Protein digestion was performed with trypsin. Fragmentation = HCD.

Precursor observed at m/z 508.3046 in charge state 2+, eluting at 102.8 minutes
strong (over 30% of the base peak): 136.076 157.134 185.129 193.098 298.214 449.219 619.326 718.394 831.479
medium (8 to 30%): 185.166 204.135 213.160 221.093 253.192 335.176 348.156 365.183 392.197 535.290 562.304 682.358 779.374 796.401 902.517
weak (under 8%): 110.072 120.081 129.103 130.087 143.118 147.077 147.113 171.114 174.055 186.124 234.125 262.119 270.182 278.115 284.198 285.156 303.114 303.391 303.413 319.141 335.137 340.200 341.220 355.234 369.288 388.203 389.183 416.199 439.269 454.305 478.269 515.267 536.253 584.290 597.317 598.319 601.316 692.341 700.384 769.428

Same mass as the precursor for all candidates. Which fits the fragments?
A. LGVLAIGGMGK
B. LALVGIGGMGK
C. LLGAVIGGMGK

Candidate B, LALVGIGGMGK. The b and y ion matches total 10 for A, 13 for B and 10 for C.

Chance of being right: 99%
Annotated peaks: y1-H2O 129.103, y1-NH3 130.087, internal GI-CO 143.118, y1 147.113, a2 157.134, internal GI 171.114, b2 185.129, internal LV-CO 185.166, y2-H2O 186.124, y2 204.135, internal LV 213.160, internal LVG 270.182, internal ALV 284.198, internal GIGG 285.156, b3 298.214, internal GGMG 303.114, y3 335.176, internal ALVG 341.220, y4 392.197, y5 449.219, b5 454.305, y6 562.304, y7 619.326, y8 718.394, y9 831.479, y10 902.517